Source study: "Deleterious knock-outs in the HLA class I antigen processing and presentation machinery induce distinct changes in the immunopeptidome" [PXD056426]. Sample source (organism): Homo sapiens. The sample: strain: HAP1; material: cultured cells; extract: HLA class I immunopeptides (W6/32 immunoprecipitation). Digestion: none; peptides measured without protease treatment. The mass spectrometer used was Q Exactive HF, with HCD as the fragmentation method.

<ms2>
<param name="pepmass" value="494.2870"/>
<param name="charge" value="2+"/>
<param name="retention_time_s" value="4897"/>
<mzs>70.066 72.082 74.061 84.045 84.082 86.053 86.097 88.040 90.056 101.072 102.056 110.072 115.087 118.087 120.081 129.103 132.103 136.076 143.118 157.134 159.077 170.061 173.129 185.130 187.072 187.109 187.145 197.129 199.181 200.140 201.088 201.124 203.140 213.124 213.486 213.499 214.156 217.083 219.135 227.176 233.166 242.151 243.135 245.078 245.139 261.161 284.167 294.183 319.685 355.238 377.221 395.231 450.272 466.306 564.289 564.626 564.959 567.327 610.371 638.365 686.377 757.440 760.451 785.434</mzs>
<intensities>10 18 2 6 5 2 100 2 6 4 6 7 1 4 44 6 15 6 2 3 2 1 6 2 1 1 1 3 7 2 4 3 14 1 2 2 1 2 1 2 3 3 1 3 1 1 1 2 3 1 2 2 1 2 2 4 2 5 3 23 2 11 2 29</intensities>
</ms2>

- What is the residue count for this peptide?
  9 residues.

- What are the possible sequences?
  1) RLPEAAFLA (strong, 95%)

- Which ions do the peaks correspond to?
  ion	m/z
imm L/I	86.097
imm F	120.081
b7	785.434
b6	638.365
y2	203.140
a7	757.440
imm P	70.066
imm E	102.056
y1	90.056
imm E-H2O	84.045
b5	567.327
internal-EA	201.088
a6	610.371
b6^2+	319.685
internal-FL-CO	233.166
y2-H2O	185.130
internal-FL	261.161
b5^2+	284.167

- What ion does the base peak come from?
  The signal at m/z 86.097 is annotated imm L/I: the immonium ion of leucine or isoleucine.

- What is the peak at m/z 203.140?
  What appears at m/z 203.140 is y2, namely the last 2 residues (LA), charge 1+.